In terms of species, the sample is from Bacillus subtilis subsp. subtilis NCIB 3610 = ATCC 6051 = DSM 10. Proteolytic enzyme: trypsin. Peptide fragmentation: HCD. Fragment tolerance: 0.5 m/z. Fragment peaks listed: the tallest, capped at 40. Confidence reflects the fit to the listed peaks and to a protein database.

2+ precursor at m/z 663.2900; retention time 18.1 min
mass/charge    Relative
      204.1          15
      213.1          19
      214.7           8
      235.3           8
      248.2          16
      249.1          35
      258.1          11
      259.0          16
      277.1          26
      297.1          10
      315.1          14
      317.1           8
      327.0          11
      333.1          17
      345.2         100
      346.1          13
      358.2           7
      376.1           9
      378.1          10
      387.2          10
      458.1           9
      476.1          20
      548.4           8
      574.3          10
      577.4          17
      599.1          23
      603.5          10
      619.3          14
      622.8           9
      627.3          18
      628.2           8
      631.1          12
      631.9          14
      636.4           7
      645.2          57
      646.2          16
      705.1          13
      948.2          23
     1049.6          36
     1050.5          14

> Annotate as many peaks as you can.
y2 at 248.2 | y3 at 345.2 | y4 at 476.1 | y5 at 577.4 | y6 at 705.1 | y8 at 948.2 | y9 at 1049.6 | b2 at 277.1 | b3 at 378.1 | y4-H2O at 458.1 | b2-H2O at 259.0 | a2 at 249.1 | y9 13C at 1050.5

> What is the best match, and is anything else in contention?
M(ox)ETNEQTMPTK
Chance of being right: 99%

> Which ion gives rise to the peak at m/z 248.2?
The peak at m/z 248.2 is the ion y2, which here means the last 2 residues (TK), charge 1+.

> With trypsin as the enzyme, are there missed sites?
None.